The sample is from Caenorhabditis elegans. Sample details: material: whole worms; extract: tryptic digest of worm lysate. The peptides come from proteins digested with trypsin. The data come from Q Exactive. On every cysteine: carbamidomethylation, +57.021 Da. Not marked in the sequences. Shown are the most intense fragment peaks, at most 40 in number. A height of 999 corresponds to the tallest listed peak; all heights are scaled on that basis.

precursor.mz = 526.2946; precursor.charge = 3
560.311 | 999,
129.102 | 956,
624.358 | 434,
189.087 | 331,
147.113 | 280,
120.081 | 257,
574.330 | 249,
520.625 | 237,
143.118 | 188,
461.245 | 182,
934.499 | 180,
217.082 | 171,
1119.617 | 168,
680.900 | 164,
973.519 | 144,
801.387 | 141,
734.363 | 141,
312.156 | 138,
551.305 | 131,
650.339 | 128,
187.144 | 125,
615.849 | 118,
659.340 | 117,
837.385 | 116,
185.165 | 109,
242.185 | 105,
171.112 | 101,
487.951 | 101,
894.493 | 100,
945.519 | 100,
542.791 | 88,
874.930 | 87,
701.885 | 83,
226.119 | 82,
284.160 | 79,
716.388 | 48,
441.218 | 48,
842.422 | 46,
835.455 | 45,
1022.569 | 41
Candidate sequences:
- DTIKPQVDRYTLK: confident
Mods: none
Molecular formula: C70H117N19O22
Theoretical neutral mass: 1575.8621 Da
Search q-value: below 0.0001
Taxon: Caenorhabditis elegans
Order taken from the database: Q6-T11
What each peak is: y9++ 560.311 | y1-H2O 129.102 | y10++ 624.358 | a2 189.087 | y1 147.113 | b2 217.082 | y9 1119.617 | y11++ 680.900 | b3-H2O 312.156 | y9-H2O++ 551.305 | b11-H2O++ 650.339 | y10-NH3++ 615.849 | b11++ 659.340 | y2-H2O 242.185 | y12+++ 487.951 | internal PQ 226.119 | y8 1022.569